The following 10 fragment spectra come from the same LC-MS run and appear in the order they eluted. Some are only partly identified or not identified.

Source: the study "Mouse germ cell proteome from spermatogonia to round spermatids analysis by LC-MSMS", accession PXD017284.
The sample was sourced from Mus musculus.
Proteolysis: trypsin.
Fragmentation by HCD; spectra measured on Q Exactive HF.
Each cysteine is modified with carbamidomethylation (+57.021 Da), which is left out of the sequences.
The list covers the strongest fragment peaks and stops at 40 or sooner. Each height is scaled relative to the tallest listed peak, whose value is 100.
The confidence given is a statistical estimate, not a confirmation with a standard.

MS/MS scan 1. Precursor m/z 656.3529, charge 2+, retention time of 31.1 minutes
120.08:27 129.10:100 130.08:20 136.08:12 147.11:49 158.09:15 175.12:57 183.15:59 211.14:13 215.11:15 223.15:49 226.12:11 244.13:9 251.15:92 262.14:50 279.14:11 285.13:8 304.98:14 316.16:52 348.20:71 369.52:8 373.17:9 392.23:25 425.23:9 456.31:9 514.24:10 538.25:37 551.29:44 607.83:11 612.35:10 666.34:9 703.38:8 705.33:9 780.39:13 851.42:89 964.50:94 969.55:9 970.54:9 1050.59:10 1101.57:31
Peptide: PLHLANKFEDK (high)
Error: -5.4 ppm
Fragment assignments:
120.08 27 imm. F
129.10 100 y1-H2O
130.08 20 y1-NH3
136.08 12 unknown
147.11 49 y1
158.09 15 unknown
175.12 57 unknown
183.15 59 a2
211.14 13 b2
215.11 15 unknown
223.15 49 internal LH-CO
226.12 11 unknown
244.13 9 y2-H2O
251.15 92 internal LH
262.14 50 y2
279.14 11 unknown
285.13 8 unknown
304.98 14 unknown
316.16 52 unknown
348.20 71 b3
369.52 8 unknown
373.17 9 y3-H2O
392.23 25 unknown
425.23 9 unknown
456.31 9 unknown
514.24 10 unknown
538.25 37 y4
551.29 44 y9^2
607.83 11 y10^2
612.35 10 unknown
666.34 9 y5
703.38 8 unknown
705.33 9 unknown
780.39 13 y6
851.42 89 y7
964.50 94 y8
969.55 9 unknown
970.54 9 unknown
1050.59 10 b9
1101.57 31 y9

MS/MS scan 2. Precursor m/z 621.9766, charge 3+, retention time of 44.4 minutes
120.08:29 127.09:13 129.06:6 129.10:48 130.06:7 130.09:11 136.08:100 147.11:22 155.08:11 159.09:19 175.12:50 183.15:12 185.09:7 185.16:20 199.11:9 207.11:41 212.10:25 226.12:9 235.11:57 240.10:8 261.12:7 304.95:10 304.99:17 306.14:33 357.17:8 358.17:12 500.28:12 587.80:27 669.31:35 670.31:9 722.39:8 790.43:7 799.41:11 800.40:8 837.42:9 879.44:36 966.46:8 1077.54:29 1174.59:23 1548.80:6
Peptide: YAAATGGPPPTPLPHMER with an M+1 precursor (fairly high)
Fragment assignments:
120.08 29 unknown
127.09 13 internal GP-CO
129.06 6 unknown
129.10 48 unknown
130.06 7 unknown
130.09 11 unknown
136.08 100 imm. Y
147.11 22 unknown
155.08 11 internal GP
159.09 19 unknown
175.12 50 y1
183.15 12 unknown
185.09 7 unknown
185.16 20 unknown
199.11 9 internal PT
207.11 41 a2
212.10 25 internal GGP
226.12 9 unknown
235.11 57 b2
240.10 8 unknown
261.12 7 unknown
304.95 10 unknown
304.99 17 unknown
306.14 33 b3
357.17 8 unknown
358.17 12 unknown
500.28 12 unknown
587.80 27 y10^2
669.31 35 y5
670.31 9 unknown
722.39 8 unknown
790.43 7 unknown
799.41 11 unknown
800.40 8 unknown
837.42 9 unknown
879.44 36 y7
966.46 8 b11-H2O
1077.54 29 y9
1174.59 23 y10
1548.80 6 unknown

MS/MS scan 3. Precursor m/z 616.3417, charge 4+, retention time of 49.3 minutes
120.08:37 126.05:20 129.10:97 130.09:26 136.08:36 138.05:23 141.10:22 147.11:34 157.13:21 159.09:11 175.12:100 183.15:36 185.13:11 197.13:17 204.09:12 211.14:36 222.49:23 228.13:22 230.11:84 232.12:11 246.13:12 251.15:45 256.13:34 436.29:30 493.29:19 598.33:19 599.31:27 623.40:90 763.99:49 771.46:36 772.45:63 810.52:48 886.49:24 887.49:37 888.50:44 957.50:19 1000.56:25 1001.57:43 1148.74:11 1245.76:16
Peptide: SSVAGSEDAEPLAPPIKPIKPVTR with an M+3 precursor (low)
Fragment assignments:
120.08 37 unknown
126.05 20 unknown
129.10 97 unknown
130.09 26 unknown
136.08 36 unknown
138.05 23 unknown
141.10 22 unknown
147.11 34 unknown
157.13 21 unknown
159.09 11 unknown
175.12 100 y1
183.15 36 unknown
185.13 11 unknown
197.13 17 unknown
204.09 12 unknown
211.14 36 unknown
222.49 23 unknown
228.13 22 y4-NH3^2
230.11 84 unknown
232.12 11 unknown
246.13 12 unknown
251.15 45 unknown
256.13 34 b3-H2O
436.29 30 internal PPIK
493.29 19 unknown
598.33 19 unknown
599.31 27 unknown
623.40 90 y11^2
763.99 49 y14^2
771.46 36 unknown
772.45 63 unknown
810.52 48 y7
886.49 24 unknown
887.49 37 unknown
888.50 44 unknown
957.50 19 unknown
1000.56 25 unknown
1001.57 43 unknown
1148.74 11 y10
1245.76 16 unknown

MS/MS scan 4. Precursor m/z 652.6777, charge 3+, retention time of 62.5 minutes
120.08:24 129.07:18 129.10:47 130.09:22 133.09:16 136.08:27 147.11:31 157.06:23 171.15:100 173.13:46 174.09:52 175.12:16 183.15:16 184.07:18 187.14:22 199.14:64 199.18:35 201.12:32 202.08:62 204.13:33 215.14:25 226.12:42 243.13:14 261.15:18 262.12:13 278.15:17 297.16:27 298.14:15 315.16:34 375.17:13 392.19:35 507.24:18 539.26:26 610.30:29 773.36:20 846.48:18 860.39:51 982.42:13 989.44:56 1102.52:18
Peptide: VVVTGDNMGHVILLSTDGK with an M+1 precursor (fairly high)
Fragment assignments:
120.08 24 unknown
129.07 18 unknown
129.10 47 y1-H2O
130.09 22 y1-NH3
133.09 16 unknown
136.08 27 unknown
147.11 31 y1
157.06 23 unknown
171.15 100 a2
173.13 46 unknown
174.09 52 unknown
175.12 16 unknown
183.15 16 unknown
184.07 18 unknown
187.14 22 unknown
199.14 64 b2
199.18 35 unknown
201.12 32 unknown
202.08 62 unknown
204.13 33 y2
215.14 25 unknown
226.12 42 unknown
243.13 14 unknown
261.15 18 unknown
262.12 13 unknown
278.15 17 unknown
297.16 27 unknown
298.14 15 unknown
315.16 34 unknown
375.17 13 unknown
392.19 35 unknown
507.24 18 y5
539.26 26 unknown
610.30 29 unknown
773.36 20 unknown
846.48 18 y8
860.39 51 unknown
982.42 13 unknown
989.44 56 unknown
1102.52 18 unknown

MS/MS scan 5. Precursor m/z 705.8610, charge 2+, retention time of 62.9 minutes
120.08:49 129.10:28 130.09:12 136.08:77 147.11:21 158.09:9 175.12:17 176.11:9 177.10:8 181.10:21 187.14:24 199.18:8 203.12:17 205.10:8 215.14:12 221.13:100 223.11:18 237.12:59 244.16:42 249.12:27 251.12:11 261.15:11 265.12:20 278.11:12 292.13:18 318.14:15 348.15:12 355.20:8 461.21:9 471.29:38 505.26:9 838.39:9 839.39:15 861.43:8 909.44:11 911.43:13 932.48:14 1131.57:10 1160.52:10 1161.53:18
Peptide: TYTIAN[Deamidated]QFPLNK (fairly high)
Error: -8.2 ppm
Fragment assignments:
120.08 49 imm. F
129.10 28 y1-H2O
130.09 12 y1-NH3
136.08 77 imm. Y
147.11 21 y1
158.09 9 unknown
175.12 17 unknown
176.11 9 unknown
177.10 8 unknown
181.10 21 unknown
187.14 24 unknown
199.18 8 unknown
203.12 17 unknown
205.10 8 unknown
215.14 12 unknown
221.13 100 unknown
223.11 18 unknown
237.12 59 a2
244.16 42 unknown
249.12 27 unknown
251.12 11 unknown
261.15 11 y2
265.12 20 b2
278.11 12 unknown
292.13 18 unknown
318.14 15 unknown
348.15 12 b3-H2O
355.20 8 unknown
461.21 9 unknown
471.29 38 y4
505.26 9 unknown
838.39 9 unknown
839.39 15 unknown
861.43 8 y7
909.44 11 unknown
911.43 13 unknown
932.48 14 y8
1131.57 10 unknown
1160.52 10 unknown
1161.53 18 unknown

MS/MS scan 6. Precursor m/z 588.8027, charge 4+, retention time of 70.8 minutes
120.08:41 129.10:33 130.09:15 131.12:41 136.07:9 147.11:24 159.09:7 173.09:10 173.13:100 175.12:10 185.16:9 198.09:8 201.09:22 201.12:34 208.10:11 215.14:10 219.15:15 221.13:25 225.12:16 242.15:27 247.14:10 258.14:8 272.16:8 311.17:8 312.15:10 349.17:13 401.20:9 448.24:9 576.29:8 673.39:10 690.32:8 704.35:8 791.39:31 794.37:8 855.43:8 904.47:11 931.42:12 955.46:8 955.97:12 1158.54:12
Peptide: LQSIAELTSHLNIHNEEFQK with an M+1 precursor (fairly high)
Fragment assignments:
120.08 41 imm. F
129.10 33 y1-H2O
130.09 15 y1-NH3
131.12 41 unknown
136.07 9 unknown
147.11 24 y1
159.09 7 unknown
173.09 10 unknown
173.13 100 unknown
175.12 10 unknown
185.16 9 unknown
198.09 8 unknown
201.09 22 unknown
201.12 34 unknown
208.10 11 unknown
215.14 10 unknown
219.15 15 unknown
221.13 25 unknown
225.12 16 b2-NH3
242.15 27 b2
247.14 10 unknown
258.14 8 y2-NH3
272.16 8 internal SIA
311.17 8 b3-H2O
312.15 10 b3-NH3
349.17 13 unknown
401.20 9 internal SIAE
448.24 9 unknown
576.29 8 unknown
673.39 10 unknown
690.32 8 unknown
704.35 8 unknown
791.39 31 unknown
794.37 8 y6
855.43 8 y14^2
904.47 11 unknown
931.42 12 y7
955.46 8 y16^2
955.97 12 y16^2 13C
1158.54 12 y9

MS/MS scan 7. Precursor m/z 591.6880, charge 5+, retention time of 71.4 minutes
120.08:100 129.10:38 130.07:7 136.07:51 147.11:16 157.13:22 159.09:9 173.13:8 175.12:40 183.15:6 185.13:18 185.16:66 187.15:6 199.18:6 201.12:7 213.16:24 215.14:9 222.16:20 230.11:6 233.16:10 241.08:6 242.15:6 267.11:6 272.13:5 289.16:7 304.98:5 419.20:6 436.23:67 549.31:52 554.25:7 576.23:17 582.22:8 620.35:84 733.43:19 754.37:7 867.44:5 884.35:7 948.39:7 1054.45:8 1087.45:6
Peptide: VIAQYHAVM[Oxidation]NDHHTSEEELLAIFNR with an M+1 precursor (fairly high)
Fragment assignments:
120.08 100 imm. F
129.10 38 unknown
130.07 7 unknown
136.07 51 imm. Y
147.11 16 unknown
157.13 22 internal IA-CO
159.09 9 unknown
173.13 8 unknown
175.12 40 y1
183.15 6 unknown
185.13 18 internal IA
185.16 66 a2
187.15 6 unknown
199.18 6 unknown
201.12 7 unknown
213.16 24 b2
215.14 9 unknown
222.16 20 unknown
230.11 6 unknown
233.16 10 unknown
241.08 6 unknown
242.15 6 unknown
267.11 6 unknown
272.13 5 y2-NH3
289.16 7 y2
304.98 5 unknown
419.20 6 y3-NH3
436.23 67 y3
549.31 52 y4
554.25 7 unknown
576.23 17 unknown
582.22 8 unknown
620.35 84 y5
733.43 19 y6
754.37 7 unknown
867.44 5 unknown
884.35 7 unknown
948.39 7 unknown
1054.45 8 b18^2
1087.45 6 unknown

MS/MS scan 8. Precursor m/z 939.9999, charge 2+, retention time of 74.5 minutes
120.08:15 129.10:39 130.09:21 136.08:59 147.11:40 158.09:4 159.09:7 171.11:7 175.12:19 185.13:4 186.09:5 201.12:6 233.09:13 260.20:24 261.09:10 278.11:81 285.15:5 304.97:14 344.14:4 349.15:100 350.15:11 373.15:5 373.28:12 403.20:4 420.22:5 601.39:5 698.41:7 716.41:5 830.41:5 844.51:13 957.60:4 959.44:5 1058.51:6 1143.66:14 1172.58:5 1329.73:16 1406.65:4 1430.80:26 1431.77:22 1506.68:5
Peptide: YNAVTGEWLKDEVLIK with an M+1 precursor (high)
Fragment assignments:
120.08 15 unknown
129.10 39 y1-H2O
130.09 21 y1-NH3
136.08 59 imm. Y
147.11 40 y1
158.09 4 internal NA-CO
159.09 7 imm. W
171.11 7 internal AV
175.12 19 unknown
185.13 4 unknown
186.09 5 internal NA
201.12 6 internal VT
233.09 13 unknown
260.20 24 y2
261.09 10 b2-NH3
278.11 81 b2
285.15 5 internal NAV
304.97 14 unknown
344.14 4 internal DEV
349.15 100 b3
350.15 11 unknown
373.15 5 internal GEW
373.28 12 y3
403.20 4 unknown
420.22 5 unknown
601.39 5 y5
698.41 7 y6-H2O
716.41 5 y6
830.41 5 unknown
844.51 13 y7
957.60 4 y8
959.44 5 unknown
1058.51 6 unknown
1143.66 14 y9
1172.58 5 unknown
1329.73 16 y11
1406.65 4 b12
1430.80 26 y12
1431.77 22 unknown
1506.68 5 unknown

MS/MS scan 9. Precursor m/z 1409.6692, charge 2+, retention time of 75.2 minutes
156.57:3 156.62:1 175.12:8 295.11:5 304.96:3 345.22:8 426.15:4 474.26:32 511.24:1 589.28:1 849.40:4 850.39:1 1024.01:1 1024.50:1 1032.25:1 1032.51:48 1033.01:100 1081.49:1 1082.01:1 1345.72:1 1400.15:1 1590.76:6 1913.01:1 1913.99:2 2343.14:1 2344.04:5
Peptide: YMMIVDPAISSAGPAGSYRPYDEGLR with an M+2 precursor (fairly high)
Fragment assignments:
156.57 3 unknown
156.62 1 unknown
175.12 8 y1
295.11 5 b2
304.96 3 unknown
345.22 8 y3
426.15 4 b3
474.26 32 y4
511.24 1 unknown
589.28 1 y5
849.40 4 y7
850.39 1 unknown
1024.01 1 unknown
1024.50 1 unknown
1032.25 1 unknown
1032.51 48 y20^2
1033.01 100 y20^2 13C
1081.49 1 y21-NH3^2
1082.01 1 unknown
1345.72 1 unknown
1400.15 1 p-NH3^2
1590.76 6 y15-H2O
1913.01 1 unknown
1913.99 2 unknown
2343.14 1 unknown
2344.04 5 unknown

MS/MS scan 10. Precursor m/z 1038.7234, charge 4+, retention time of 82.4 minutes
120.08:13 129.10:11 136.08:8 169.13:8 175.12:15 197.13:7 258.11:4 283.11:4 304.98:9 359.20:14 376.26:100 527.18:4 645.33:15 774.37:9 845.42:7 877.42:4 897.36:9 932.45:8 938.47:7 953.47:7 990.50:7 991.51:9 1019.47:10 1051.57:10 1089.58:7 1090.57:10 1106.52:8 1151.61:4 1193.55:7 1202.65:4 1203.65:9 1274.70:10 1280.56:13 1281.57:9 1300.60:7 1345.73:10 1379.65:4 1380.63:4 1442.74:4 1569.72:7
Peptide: M[Oxidation]YTDIQEPMLNAAQEQFGGNPFASLVSSSSSAEGTQPSR with an M+3 precursor (fairly high)
Fragment assignments:
120.08 13 imm. F
129.10 11 unknown
136.08 8 imm. Y
169.13 8 unknown
175.12 15 y1
197.13 7 unknown
258.11 4 internal AEG
283.11 4 a2
304.98 9 unknown
359.20 14 y3
376.26 100 unknown
527.18 4 b4
645.33 15 y6
774.37 9 y7
845.42 7 y8
877.42 4 unknown
897.36 9 b7
932.45 8 y9
938.47 7 unknown
953.47 7 unknown
990.50 7 unknown
991.51 9 unknown
1019.47 10 y10
1051.57 10 unknown
1089.58 7 unknown
1090.57 10 unknown
1106.52 8 y11
1151.61 4 unknown
1193.55 7 y12
1202.65 4 unknown
1203.65 9 unknown
1274.70 10 unknown
1280.56 13 y13
1281.57 9 unknown
1300.60 7 unknown
1345.73 10 unknown
1379.65 4 y14
1380.63 4 unknown
1442.74 4 unknown
1569.72 7 y31-NH3^2